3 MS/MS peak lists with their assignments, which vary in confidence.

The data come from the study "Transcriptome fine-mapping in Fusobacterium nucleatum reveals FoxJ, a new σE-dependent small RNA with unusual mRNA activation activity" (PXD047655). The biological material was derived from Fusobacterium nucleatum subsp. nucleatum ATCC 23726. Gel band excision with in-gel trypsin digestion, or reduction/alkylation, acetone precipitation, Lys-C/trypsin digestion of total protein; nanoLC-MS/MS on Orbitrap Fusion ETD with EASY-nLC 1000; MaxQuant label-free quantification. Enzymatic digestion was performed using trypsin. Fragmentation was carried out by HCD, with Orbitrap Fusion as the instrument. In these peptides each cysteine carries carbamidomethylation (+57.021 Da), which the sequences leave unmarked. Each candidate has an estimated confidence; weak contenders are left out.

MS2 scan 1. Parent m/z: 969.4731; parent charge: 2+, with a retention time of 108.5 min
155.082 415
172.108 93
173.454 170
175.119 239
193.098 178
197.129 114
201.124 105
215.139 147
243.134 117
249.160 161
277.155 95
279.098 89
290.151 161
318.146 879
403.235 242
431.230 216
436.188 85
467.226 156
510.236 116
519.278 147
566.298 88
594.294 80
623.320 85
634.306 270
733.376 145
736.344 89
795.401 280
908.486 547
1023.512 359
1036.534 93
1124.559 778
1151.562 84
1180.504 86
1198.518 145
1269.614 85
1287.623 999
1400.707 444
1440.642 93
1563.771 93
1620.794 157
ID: GYPGYLYTDLSQIYER
How sure: high
Monoisotopic mass: 1936.9207 Da
Taxon: Fusobacterium nucleatum
Peak identities: y(10) = 1287.623 | b(3) = 318.146 | y(9) = 1124.559 | y(7) = 908.486 | y(11) = 1400.707 | PG internal = 155.082 | y(8) = 1023.512 | y(6) = 795.401 | y(1) = 175.119 | PGYL internal = 431.230 | a(2) = 193.098 | YL-CO internal = 249.160 | a(3) = 290.151 | y(13) = 1620.794 | y(3) = 467.226 | LS internal = 201.124 | YL internal = 277.155 | y(12) = 1563.771 | y(10)-H2O = 1269.614 | PGYLY internal = 594.294

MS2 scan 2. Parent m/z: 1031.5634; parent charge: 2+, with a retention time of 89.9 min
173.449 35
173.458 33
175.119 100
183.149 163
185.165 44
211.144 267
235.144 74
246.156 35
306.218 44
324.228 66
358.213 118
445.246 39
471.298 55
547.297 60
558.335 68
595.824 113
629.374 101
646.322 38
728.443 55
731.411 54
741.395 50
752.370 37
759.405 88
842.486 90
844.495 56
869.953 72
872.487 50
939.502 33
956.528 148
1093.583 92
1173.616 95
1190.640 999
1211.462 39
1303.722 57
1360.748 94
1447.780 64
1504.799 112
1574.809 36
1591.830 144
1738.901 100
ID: LPIFSGSGLPHNNVAAQIAR
How sure: high
Monoisotopic mass: 2061.1120 Da
Taxon: Fusobacterium nucleatum
Peak identities: y(11) = 1190.640 | b(2) = 211.144 | a(2) = 183.149 | y(9) = 956.528 | y(16) = 1591.830 | PIF internal = 358.213 | y(11)++ = 595.824 | b(15) = 1504.799 | y(6) = 629.374 | y(1) = 175.119 | y(17) = 1738.901 | y(11)-NH3 = 1173.616 | y(13) = 1360.748 | y(10) = 1093.583 | y(8) = 842.486 | b(8) = 759.405 | y(17)++ = 869.953 | b(5) = 558.335 | b(3) = 324.228 | y(14) = 1447.780 | y(10)++ = 547.297 | y(12) = 1303.722 | a(9) = 844.495 | b(4) = 471.298 | y(7) = 728.443 | a(8) = 731.411 | b(8)-H2O = 741.395 | b(9) = 872.487 | b(3)-H2O = 306.218 | PIFS internal = 445.246 | y(16)-NH3 = 1574.809 | y(2) = 246.156 | y(9)-NH3 = 939.502

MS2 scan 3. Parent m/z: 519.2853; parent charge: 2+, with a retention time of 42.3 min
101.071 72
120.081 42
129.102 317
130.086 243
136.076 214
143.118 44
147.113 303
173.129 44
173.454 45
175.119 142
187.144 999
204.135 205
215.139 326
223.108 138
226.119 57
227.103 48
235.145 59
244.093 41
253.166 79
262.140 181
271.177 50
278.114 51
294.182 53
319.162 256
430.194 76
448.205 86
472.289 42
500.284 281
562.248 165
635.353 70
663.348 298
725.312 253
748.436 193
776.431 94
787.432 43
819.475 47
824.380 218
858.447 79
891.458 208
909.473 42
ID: IRTEYIDK
How sure: low
Lower-ranked matches: IRTEYLDK (low)
Peak identities for the first candidate: y(1)-H2O = 129.102 | y(1) = 147.113 | b(5) = 663.348 | b(4) = 500.284 | y(1)-NH3 = 130.086 | imm Y = 136.076 | b(7) = 891.458 | a(6) = 748.436 | y(2) = 262.140 | b(6) = 776.431 | b(2)-NH3 = 253.166 | a(5) = 635.353 | a(4) = 472.289